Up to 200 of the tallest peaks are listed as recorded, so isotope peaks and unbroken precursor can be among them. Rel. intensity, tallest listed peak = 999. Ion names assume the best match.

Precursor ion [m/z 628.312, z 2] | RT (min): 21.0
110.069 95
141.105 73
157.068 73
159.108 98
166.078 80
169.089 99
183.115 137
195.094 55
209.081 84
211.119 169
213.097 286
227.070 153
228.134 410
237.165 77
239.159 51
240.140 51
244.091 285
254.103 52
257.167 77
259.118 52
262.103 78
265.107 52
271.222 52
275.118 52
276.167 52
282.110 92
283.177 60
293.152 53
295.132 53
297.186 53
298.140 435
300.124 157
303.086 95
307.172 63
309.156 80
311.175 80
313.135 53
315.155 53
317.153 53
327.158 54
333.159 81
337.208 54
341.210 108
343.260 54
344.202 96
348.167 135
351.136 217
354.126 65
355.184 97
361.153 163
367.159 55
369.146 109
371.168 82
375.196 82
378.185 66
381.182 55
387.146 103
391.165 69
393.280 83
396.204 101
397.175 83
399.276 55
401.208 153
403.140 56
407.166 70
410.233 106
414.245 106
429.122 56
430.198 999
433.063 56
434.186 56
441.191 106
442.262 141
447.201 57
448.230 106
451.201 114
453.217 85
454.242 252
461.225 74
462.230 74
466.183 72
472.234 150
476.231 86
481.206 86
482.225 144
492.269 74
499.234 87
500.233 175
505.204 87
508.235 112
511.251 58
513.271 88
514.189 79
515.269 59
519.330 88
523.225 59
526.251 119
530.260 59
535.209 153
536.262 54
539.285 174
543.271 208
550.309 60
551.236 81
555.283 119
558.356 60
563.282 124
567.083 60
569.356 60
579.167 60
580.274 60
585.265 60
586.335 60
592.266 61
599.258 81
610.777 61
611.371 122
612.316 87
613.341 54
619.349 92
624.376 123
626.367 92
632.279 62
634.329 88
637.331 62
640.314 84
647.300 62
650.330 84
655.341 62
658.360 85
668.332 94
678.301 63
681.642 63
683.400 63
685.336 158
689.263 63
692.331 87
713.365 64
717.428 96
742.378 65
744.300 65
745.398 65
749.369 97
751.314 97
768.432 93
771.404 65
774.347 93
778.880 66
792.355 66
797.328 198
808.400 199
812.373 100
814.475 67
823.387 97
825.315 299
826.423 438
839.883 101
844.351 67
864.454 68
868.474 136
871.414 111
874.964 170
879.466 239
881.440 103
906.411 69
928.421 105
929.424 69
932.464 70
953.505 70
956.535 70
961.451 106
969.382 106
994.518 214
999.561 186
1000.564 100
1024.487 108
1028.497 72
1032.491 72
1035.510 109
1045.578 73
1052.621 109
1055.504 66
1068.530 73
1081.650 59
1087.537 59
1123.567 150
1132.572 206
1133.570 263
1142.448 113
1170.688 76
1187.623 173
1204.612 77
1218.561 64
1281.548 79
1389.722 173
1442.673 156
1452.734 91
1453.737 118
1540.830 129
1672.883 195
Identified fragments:
- 228.134: b2
- 244.091: y2-H2O
- 262.103: y2
- 298.140: internal PAE
- 430.198: y4
- 500.233: internal PDSSL
- 526.251: y5-NH3
- 539.285: b5
- 543.271: y5
- 826.423: b8
- 994.518: b10
- 1028.497: y10
- 1123.567: b11
Sequence: LNVPDSSLPAEN
Conf.: near certain
Alternatives: none
Molecular formula: C53H86N14O21
Bond coverage: 6 of 11
Measured neutral mass: 1254.609 Da
Order not shown by the fragments: L1-N2, V3-D5, P9-A10

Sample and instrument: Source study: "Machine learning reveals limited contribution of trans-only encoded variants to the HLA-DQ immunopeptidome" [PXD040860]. The sample material stems from Homo sapiens. Conditions of this sample: run type: fraction series; strain: IHW09043; material: HLA-homozygous B lymphoblastoid cells; medium: RPMI with 15% fetal bovine serum and sodium pyruvate; extract: HLA-DQ-bound peptides (SPVL3 antibody affinity eluate); fraction: RP-HPLC fraction 19. No protease was used to prepare these peptides. Analysis was carried out on TripleTOF 5600.